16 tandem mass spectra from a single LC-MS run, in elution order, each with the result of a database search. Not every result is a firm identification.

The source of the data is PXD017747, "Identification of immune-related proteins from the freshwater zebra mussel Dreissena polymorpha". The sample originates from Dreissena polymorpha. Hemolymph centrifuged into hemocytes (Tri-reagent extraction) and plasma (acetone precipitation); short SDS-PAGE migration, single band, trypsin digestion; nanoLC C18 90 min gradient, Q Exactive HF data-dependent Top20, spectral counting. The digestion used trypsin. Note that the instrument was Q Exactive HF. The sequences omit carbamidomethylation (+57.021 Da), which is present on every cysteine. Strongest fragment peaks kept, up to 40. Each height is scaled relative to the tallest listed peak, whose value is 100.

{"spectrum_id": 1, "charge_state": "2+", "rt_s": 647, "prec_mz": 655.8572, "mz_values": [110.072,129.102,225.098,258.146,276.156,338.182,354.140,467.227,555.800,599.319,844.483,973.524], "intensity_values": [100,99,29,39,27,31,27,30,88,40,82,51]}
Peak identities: 110.07 (imm(H)), 129.10 (y1-18), 555.80 (y9^2+), 844.48 (y7), 973.52 (y8), 599.32 (y10^2+), 258.15 (y2-18), 338.18 (b3), 467.23 (b4), 225.10 (internal SH), 276.16 (y2), 354.14 (internal SHE)
Best match: ISHELQAQKEK
Estimated probability: 99%
Formula: C56H95N17O19
Calculated monoisotopic mass: 1309.6990 Da
Intensity explained: 100%
Protein match: Uncharacterized protein (DPMN_110240, A0A9D4QMX9)
Observed mass: 1309.700 Da

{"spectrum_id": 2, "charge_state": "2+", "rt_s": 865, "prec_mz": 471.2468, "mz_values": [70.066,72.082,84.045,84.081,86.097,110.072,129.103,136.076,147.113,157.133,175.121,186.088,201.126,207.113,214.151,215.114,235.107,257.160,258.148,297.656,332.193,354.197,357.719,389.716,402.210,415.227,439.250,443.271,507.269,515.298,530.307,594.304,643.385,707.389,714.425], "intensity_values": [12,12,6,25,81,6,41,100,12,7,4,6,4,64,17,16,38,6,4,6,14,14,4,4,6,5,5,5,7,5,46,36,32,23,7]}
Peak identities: 136.08 (imm(Y)), 86.10 (imm(L/I)), 207.11 (a2), 530.31 (y5-64), 129.10 (y1-18), 235.11 (b2), 594.30 (y5), 643.39 (y6-64), 84.08 (imm(K-17)), 707.39 (y6), 354.20 (y6^2+), 147.11 (y1), 507.27 (y4), 714.43 (y7-64), 297.66 (y5^2+), 439.25 (p-64^2+), 443.27 (y4-64), 389.72 (y7^2+), 357.72 (y7-64^2+)
Best match: YAISM[Oxidation]GRK
Estimated probability: 99%
Formula: C40H68N12O12S
Calculated monoisotopic mass: 940.4800 Da
Intensity explained: 81%
Protein match: Calponin-homology (CH) domain-containing protein (DPMN_006173, A0A9D4RV60)
Observed mass: 940.479 Da

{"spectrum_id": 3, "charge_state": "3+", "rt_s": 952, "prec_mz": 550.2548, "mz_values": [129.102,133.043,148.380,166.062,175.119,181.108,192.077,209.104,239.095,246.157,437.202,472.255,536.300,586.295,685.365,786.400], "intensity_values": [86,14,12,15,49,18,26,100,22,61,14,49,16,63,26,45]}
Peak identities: 209.10 (b2), 586.30 (y5), 246.16 (y2), 175.12 (y1), 472.26 (y4), 685.37 (y6), 181.11 (a2), 133.04 (imm(C(cam)))
Best match: AHVEEHCTVNPEAR
Estimated probability: 99%
Formula: C67H105N23O24S
Calculated monoisotopic mass: 1647.7424 Da
Intensity explained: 62%
Observed mass: 1647.743 Da

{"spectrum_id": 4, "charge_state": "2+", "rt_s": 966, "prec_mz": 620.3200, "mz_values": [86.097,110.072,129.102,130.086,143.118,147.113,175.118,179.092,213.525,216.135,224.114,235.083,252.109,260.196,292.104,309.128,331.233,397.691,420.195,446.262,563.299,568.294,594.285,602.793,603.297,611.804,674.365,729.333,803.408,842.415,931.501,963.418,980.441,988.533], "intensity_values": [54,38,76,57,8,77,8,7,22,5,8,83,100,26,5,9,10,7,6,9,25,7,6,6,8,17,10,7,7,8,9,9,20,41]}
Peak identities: 252.11 (b2), 235.08 (b2-17), 147.11 (y1), 129.10 (y1-18), 130.09 (y1-17), 86.10 (imm(L/I)), 988.53 (y9), 110.07 (imm(H)), 260.20 (y2), 563.30 (y10^2+), 980.44 (b9), 611.80 (p-17^2+), 674.37 (y6), 331.23 (y3), 309.13 (b3), 931.50 (y8), 963.42 (b9-17), 446.26 (y4), 224.11 (a2), 397.69 (b7^2+), 803.41 (y7), 420.20 (b4-17), 292.10 (b3-17)
Best match: NHGKEIDDAIK
Estimated probability: 99%
Formula: C52H86N16O19
Calculated monoisotopic mass: 1238.6255 Da
Intensity explained: 89%
Protein match: Annexin (DPMN_055249, A0A9D4HQH4)
Observed mass: 1238.625 Da

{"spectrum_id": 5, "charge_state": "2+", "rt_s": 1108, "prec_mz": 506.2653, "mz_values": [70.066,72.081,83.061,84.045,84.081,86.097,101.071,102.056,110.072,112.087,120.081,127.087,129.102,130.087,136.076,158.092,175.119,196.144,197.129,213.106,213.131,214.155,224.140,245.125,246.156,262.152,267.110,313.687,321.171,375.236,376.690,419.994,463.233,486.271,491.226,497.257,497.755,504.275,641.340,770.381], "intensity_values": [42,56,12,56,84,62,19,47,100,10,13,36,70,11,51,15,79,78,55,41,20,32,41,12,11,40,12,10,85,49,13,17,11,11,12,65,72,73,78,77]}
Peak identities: 110.07 (imm(H)), 321.17 (y5^2+), 175.12 (y1), 641.34 (y5), 770.38 (y6), 504.28 (y4), 497.76 (p-17^2+), 497.26 (p-18^2+), 86.10 (imm(L/I)), 84.05 (imm(E-18)), 375.24 (y3), 102.06 (imm(E)), 224.14 (b2-18), 262.15 (y2), 214.16 (a2), 101.07 (a1), 158.09 (y1-17), 376.69 (y6-18^2+), 245.13 (y2-17), 267.11 (internal EH), 491.23 (b4-17), 486.27 (y4-18), 112.09 (imm(R-17))
Best match: QLEHELSR
Estimated probability: 99%
Formula: C42H70N14O15
Calculated monoisotopic mass: 1010.5145 Da
Intensity explained: 63%
Observed mass: 1010.516 Da

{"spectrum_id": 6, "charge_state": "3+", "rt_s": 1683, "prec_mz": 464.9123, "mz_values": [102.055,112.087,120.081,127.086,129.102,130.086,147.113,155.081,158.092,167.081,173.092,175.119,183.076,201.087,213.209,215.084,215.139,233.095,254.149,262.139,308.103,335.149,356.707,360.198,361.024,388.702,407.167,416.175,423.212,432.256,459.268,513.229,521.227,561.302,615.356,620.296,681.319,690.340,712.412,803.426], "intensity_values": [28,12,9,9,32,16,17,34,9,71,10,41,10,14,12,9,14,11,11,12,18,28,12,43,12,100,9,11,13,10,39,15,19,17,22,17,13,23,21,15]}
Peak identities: 360.20 (y4), 175.12 (y1), 459.27 (y5), 615.36 (y7), 712.41 (y8), 513.23 (b5), 681.32 (b7), 112.09 (imm(R-17)), 356.71 (y8^2+), 416.18 (b4), 254.15 (internal PGV), 158.09 (y1-17)
Best match: KDDGPPAPGVVGAGR
Estimated probability: 99%
Formula: C59H97N19O20
Calculated monoisotopic mass: 1391.7157 Da
Intensity explained: 30%
Protein match: Sphingomyelin phosphodiesterase (DPMN_009325, A0A9D4RXY7)
Observed mass: 1391.715 Da

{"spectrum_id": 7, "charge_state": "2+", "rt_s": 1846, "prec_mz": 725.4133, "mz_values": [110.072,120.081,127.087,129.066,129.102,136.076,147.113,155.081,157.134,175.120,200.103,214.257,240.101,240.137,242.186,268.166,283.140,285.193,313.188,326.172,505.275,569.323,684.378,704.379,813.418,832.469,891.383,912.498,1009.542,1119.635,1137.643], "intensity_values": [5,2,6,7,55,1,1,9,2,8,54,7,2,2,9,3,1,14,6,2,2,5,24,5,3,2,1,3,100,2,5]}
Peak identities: 1009.54 (y11), 200.10 (b3), 684.38 (y8), 285.19 (a4), 242.19 (internal LK), 155.08 (internal PG), 175.12 (y1), 129.07 (b2), 127.09 (internal PG-28), 313.19 (b4), 1137.64 (y12), 569.32 (y12^2+), 813.42 (y9), 912.50 (y10), 505.28 (y11^2+), 326.17 (internal PVE), 1119.64 (b13), 283.14 (internal PGAG)
Best match: GAALKPVEPGAGAGVR
Estimated probability: 99%
Formula: C63H108N20O19
Calculated monoisotopic mass: 1448.8100 Da
Intensity explained: 75%
Protein match: Neural Wiskott-Aldrich syndrome protein (DPMN_016775, A0A9D4S7H5)
Observed mass: 1448.812 Da

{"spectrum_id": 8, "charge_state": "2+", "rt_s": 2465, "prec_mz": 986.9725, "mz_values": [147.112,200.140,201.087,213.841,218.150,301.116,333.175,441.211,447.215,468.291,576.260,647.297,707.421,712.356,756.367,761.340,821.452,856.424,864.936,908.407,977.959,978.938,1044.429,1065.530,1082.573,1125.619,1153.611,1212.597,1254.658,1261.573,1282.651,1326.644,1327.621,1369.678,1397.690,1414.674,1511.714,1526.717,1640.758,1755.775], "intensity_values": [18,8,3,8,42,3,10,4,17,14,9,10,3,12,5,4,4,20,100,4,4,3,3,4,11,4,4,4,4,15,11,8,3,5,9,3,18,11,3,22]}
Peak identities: 864.94 (y16^2+), 218.15 (y2), 1755.78 (b16), 856.42 (y16-17^2+), 147.11 (y1), 447.22 (y4), 1261.57 (y12), 468.29 (internal PTLR), 712.36 (b6), 1526.72 (b14), 647.30 (y6), 333.18 (y3), 576.26 (y5), 200.14 (y2-18), 1326.64 (b12), 977.96 (p-18^2+), 761.34 (y7), 1212.60 (b11), 1065.53 (b10), 908.41 (y8), 301.12 (internal NDA), 201.09 (internal AE), 1640.76 (b15)
Best match: EDPTLRPAANFNAENDAK
Estimated probability: 99%
Formula: C83H129N25O31
Calculated monoisotopic mass: 1971.9286 Da
Intensity explained: 77%
Protein match: Annexin (DPMN_025094, A0A9D4LQG7)
Observed mass: 1971.930 Da

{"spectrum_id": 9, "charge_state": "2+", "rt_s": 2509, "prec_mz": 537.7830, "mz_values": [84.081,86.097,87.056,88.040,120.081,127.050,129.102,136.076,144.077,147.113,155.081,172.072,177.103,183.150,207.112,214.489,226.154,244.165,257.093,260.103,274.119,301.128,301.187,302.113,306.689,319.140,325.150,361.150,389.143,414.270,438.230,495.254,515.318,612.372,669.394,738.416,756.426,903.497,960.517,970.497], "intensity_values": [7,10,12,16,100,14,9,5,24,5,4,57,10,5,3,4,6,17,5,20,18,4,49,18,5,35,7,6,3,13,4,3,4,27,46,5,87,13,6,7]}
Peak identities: 120.08 (imm(F)), 756.43 (y8), 172.07 (b2), 301.19 (y3), 669.39 (y7), 319.14 (b3), 612.37 (y6), 144.08 (a2), 302.11 (b3-17), 244.17 (y2), 414.27 (y4), 903.50 (y9), 87.06 (a1), 86.10 (imm(L/I)), 129.10 (y1-18), 84.08 (imm(K-17)), 226.15 (y2-18), 960.52 (y10), 306.69 (y6^2+), 147.11 (y1), 738.42 (y8-18), 301.13 (b3-18), 515.32 (y5), 155.08 (internal GP), 389.14 (b4-17)
Best match: NGFSGPTLGPK
Estimated probability: 99%
Formula: C48H75N13O15
Calculated monoisotopic mass: 1073.5506 Da
Intensity explained: 82%
Protein match: Transgelin (DPMN_103316, A0A9D4H5V8)
Observed mass: 1073.551 Da

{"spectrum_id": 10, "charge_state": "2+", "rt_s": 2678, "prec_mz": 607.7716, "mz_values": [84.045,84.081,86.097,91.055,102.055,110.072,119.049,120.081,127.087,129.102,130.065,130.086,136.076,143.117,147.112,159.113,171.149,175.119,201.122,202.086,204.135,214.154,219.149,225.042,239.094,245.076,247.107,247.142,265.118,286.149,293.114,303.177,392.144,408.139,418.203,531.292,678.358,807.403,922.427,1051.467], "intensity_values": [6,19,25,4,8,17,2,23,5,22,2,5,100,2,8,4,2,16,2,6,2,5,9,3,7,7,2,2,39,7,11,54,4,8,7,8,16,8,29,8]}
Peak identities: 136.08 (imm(Y)), 303.18 (y2), 265.12 (a2), 922.43 (y7), 86.10 (imm(L/I)), 120.08 (imm(F)), 175.12 (y1), 678.36 (y5), 293.11 (b2), 408.14 (b3), 807.40 (y6), 1051.47 (y8), 102.06 (imm(E)), 531.29 (y4), 418.20 (y3), 286.15 (y2-17), 245.08 (internal ED), 84.05 (imm(E-18)), 392.14 (internal DEF)
Best match: YEDEFIDQR
Estimated probability: 99%
Formula: C53H75N13O20
Calculated monoisotopic mass: 1213.5251 Da
Intensity explained: 74%
Protein match: Sorting nexin (DPMN_010433, A0A9D4RZ85)
Observed mass: 1213.529 Da

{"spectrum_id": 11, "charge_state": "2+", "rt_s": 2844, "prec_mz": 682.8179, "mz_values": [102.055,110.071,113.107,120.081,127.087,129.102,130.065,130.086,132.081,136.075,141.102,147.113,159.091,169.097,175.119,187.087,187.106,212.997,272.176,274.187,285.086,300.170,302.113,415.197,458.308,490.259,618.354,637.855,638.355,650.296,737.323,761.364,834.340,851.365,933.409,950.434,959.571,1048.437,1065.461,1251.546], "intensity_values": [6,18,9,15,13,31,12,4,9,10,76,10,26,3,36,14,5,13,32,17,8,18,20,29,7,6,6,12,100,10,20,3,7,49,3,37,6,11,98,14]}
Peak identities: 1065.46 (y9), 851.37 (y7), 950.43 (y8), 175.12 (y1), 272.18 (a2), 415.20 (b3), 159.09 (imm(W)), 302.11 (internal WD), 737.32 (y6), 300.17 (b2), 274.19 (y2), 1251.55 (y10), 1048.44 (y9-17), 650.30 (y5), 834.34 (y7-17), 102.06 (imm(E)), 490.26 (y4), 933.41 (y8-17)
Best match: IWDVNSCSEVR
Estimated probability: 99%
Formula: C57H89N17O20S
Calculated monoisotopic mass: 1363.6190 Da
Intensity explained: 54%
Observed mass: 1363.621 Da

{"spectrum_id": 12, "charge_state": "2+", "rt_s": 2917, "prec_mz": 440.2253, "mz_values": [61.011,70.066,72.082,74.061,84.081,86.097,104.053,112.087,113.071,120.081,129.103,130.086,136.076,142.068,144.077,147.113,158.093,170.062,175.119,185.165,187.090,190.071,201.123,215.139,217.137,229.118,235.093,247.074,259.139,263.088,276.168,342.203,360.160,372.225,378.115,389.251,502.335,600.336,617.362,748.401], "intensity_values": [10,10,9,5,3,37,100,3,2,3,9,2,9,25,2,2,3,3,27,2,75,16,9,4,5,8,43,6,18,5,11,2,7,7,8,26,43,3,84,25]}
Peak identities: 104.05 (imm(M)), 617.36 (y5), 502.34 (y4), 235.09 (a2), 86.10 (imm(L/I)), 175.12 (y1), 389.25 (y3), 748.40 (y6), 259.14 (y2-17), 276.17 (y2), 201.12 (internal DI-28), 229.12 (internal DI), 378.12 (b3), 372.23 (y3-17), 360.16 (internal MDI), 247.07 (internal MD), 263.09 (b2), 74.06 (imm(T)), 215.14 (internal IT), 158.09 (y1-17), 600.34 (y5-17), 112.09 (imm(R-17)), 342.20 (internal DII)
Best match: MMDIITR
Estimated probability: 99%
Formula: C36H66N10O11S2
Calculated monoisotopic mass: 878.4354 Da
Intensity explained: 72%
Protein match: Small ribosomal subunit protein eS1 (DPMN_115966, A0A9D4KNV9)
Observed mass: 878.436 Da

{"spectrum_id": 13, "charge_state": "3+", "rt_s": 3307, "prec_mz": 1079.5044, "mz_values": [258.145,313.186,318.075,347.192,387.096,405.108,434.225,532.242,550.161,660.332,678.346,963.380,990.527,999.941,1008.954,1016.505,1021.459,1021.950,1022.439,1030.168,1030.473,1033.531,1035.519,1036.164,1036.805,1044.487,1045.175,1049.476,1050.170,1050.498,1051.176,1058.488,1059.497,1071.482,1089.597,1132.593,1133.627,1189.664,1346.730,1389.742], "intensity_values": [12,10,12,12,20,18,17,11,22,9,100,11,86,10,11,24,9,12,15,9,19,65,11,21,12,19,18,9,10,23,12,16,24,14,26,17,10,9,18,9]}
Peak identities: 678.35 (y6), 990.53 (y9), 1089.60 (y10), 1346.73 (y13), 434.23 (y4), 258.15 (y2-18), 347.19 (y3), 532.24 (internal PFSAE), 313.19 (internal PSK), 660.33 (y6-18)
Best match: [Acetyl]-MCDSYKEHKMATHTQGTVVPSKPFSAEK
Estimated probability: 60%
Lower-ranked matches: none of these (40%)
Observed mass: 3235.491 Da

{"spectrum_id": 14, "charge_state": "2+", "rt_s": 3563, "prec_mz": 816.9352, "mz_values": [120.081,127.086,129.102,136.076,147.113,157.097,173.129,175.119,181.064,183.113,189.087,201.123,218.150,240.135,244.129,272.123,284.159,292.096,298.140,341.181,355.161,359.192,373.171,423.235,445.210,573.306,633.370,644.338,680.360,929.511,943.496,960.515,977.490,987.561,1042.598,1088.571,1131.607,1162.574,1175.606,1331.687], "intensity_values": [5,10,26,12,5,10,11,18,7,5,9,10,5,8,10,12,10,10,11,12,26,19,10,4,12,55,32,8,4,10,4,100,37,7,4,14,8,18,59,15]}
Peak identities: 960.52 (y8), 1175.61 (y10), 633.37 (y5), 129.10 (internal GV-28), 359.19 (b4), 175.12 (y1), 1331.69 (y12), 1088.57 (y9), 341.18 (b4-18), 244.13 (internal GVS), 157.10 (internal GV), 284.16 (b3-18), 189.09 (b2), 120.08 (imm(F)), 423.24 (y3)
Best match: STIGVSQPTEPITFR
Estimated probability: 99%
Formula: C72H117N19O24
Calculated monoisotopic mass: 1631.8519 Da
Intensity explained: 53%
Protein match: Uncharacterized protein (DPMN_094886, A0A9D4L5H9)
Observed mass: 1631.856 Da
Looks chimeric with: DGVTVGQPAEFTVDAK (2+), giving 147.11 (y1), 218.15 (y2), 272.12 (b3), 373.17 (b4), 680.36 (y6), 977.49 (y9), 1162.57 (y11)

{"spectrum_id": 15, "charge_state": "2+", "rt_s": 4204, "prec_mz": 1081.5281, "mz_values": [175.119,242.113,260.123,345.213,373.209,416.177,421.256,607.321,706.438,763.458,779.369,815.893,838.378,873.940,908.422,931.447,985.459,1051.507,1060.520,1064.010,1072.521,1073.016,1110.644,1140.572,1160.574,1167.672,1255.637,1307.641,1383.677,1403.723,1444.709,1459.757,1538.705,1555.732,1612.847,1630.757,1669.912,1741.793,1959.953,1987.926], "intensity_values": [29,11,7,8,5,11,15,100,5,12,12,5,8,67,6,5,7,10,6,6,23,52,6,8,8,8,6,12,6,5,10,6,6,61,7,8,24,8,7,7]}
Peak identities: 607.32 (y5), 873.94 (y14^2+), 1555.73 (b13), 1073.02 (p-17^2+), 175.12 (y1), 1072.52 (p-18^2+), 421.26 (y3), 779.37 (y7), 1307.64 (y11-17), 416.18 (b4), 1444.71 (y12-17), 1160.57 (y10-17), 1741.79 (b15), 1630.76 (y13-17), 838.38 (b7), 1987.93 (b17), 985.46 (b8), 1383.68 (b11), 1538.71 (b13-17), 908.42 (y8), 815.89 (y13-17^2+), 931.45 (y15^2+)
Best match: VSNDVWHFLREGDGEFVR
Estimated probability: 99%
Formula: C97H140N28O29
Calculated monoisotopic mass: 2161.0341 Da
Intensity explained: 76%
Protein match: phosphoenolpyruvate carboxykinase (GTP) (DPMN_174514, A0A9D4E6I1)
Observed mass: 2161.042 Da

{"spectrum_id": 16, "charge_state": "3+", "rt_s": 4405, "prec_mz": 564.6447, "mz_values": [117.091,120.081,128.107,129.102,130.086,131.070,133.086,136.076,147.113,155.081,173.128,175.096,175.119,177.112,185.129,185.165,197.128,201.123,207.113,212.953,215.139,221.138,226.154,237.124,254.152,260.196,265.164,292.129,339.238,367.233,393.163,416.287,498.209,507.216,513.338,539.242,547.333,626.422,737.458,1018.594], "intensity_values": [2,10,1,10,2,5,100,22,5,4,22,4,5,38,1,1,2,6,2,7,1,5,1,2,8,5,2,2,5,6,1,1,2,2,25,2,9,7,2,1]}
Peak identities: 513.34 (y5), 136.08 (imm(Y)), 173.13 (a2), 129.10 (y1-18), 254.15 (internal PGV), 626.42 (y6), 201.12 (b2), 367.23 (internal IPGV), 147.11 (y1), 260.20 (y2), 130.09 (y1-17), 737.46 (y7-17), 416.29 (y4), 1018.59 (y9)
Best match: TVDGTSLTYQIPGVLK
Estimated probability: 90%
Formula: C76H126N18O25
Calculated monoisotopic mass: 1690.9142 Da
Intensity explained: 36%
Protein match: VWFA domain-containing protein (DPMN_143807, A0A9D4JKC9)
Observed mass: 1690.912 Da